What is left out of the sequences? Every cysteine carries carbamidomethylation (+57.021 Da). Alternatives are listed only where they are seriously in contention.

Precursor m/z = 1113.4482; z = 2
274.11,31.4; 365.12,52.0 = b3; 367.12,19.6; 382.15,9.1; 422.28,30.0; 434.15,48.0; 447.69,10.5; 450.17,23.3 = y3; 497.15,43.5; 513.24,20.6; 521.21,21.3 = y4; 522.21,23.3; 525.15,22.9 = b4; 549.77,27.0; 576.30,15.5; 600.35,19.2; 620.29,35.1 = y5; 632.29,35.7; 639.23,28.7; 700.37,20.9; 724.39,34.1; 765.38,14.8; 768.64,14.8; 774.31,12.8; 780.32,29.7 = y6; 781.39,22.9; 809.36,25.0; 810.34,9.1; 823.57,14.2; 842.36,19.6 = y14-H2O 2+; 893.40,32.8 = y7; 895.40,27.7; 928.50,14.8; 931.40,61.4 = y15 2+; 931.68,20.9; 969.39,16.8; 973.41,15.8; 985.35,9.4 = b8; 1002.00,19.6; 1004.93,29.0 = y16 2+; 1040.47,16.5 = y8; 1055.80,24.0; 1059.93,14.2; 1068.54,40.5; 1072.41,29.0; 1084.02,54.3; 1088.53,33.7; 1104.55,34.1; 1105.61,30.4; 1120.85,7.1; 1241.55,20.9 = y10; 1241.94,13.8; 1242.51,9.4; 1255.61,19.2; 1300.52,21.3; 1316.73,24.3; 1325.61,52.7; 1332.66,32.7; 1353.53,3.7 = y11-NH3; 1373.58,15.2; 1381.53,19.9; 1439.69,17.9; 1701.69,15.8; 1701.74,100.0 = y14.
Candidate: GCFCPSFESNFLCVACDR
Assignment confidence: very strong, 99%
PTMs: only the fixed ones
Chemical formula: C93H136N26O30S4
Mass error: +0.9 ppm
Intensity explained: 29%
Bonds covered: 10 of 17
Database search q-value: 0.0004
Protein's organism: Mus musculus
Neutral mass: 2224.882 Da
Order taken from the database: G1-C2, P5-E8, S9-N10, C16-R18

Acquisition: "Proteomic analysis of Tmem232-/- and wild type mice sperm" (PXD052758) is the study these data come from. Derived from Mus musculus. Conditions of this sample: material: sperm from caudal epididymis; time: 8 weeks old; multiplexed genotypes: Tmem232 knockout and wild type. Proteolysis was carried out with trypsin. What were the spectra measured on? timsTOF Pro. Processing: isotope clusters collapsed and converted to charge 1; other peaks left as measured.